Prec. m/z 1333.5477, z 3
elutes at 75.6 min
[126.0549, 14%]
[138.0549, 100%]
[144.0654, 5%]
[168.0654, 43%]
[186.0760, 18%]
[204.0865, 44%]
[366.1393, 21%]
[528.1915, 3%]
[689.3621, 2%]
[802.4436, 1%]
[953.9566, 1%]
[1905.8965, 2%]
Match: unidentified
Precursor neutral mass: 3997.621 Da

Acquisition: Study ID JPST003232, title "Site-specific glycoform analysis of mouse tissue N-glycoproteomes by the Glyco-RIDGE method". Sample origin: Mus musculus. The proteins were cleaved with trypsin. MS/MS acquired on LTQ Orbitrap Velos.